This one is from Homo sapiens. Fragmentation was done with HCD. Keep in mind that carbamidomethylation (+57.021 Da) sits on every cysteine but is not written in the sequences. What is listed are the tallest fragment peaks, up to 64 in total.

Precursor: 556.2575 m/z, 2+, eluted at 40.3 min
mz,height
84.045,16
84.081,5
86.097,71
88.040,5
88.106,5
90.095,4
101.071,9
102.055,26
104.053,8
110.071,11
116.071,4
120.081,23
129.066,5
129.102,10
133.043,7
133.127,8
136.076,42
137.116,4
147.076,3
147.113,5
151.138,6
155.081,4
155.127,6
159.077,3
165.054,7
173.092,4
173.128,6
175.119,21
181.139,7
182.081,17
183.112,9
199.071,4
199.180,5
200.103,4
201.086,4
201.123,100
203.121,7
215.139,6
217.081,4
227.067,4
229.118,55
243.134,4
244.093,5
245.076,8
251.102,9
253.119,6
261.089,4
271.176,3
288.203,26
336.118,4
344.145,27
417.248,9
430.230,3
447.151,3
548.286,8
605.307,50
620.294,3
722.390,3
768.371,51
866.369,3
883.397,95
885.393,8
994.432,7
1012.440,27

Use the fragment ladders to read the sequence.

Precursor at m/z 556.2575 and 2+, hence neutral mass 1110.500 Da.

y series, C-terminal end first, starting from the mass of water plus a proton (19.018):
y1 175.119: +156.101 = R
y2 288.203: +113.084 = L/I
y3 417.248: +129.045 = E
y4 548.286: +131.038 = M
y5 605.307: +57.021 = G
y6 768.371: +163.064 = Y
y7 883.397: +115.026 = D
y8 1012.440: +129.043 = E
Subtracting the last y ion from MH+: 99.07 = V

Reading from the N-terminal end, the b series starts at a proton (1.007):
b2 229.118: +228.111 = maybe D + L/I, or E + V, or M + P; order not shown
b3 344.145: +115.027 = D

The matched peptide reads VEDYGMELR and has a calculated mass of 1110.502 Da. Caveat: nothing in these steps tells L from I.

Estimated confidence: 99%
Fragment ions: 175.119 = y1; 288.203 = y2; 417.248 = y3; 548.286 = y4; 605.307 = y5; 768.371 = y6; 883.397 = y7; 1012.440 = y8; 229.118 = b2; 344.145 = b3; 271.176 = y2-17; 866.369 = y7-17; 994.432 = y8-18; 201.123 = a2; 215.139 = int(EL-28); 217.081 = int(ED-28); 227.067 = int(ED-18); 243.134 = int(EL); 245.076 = int(ED); 261.089 = int(ME); 336.118 = int(DYG); 84.045 = imm E-18; 86.097 = imm L/I; 88.040 = imm D; 102.055 = imm E; 104.053 = imm M; 136.076 = imm Y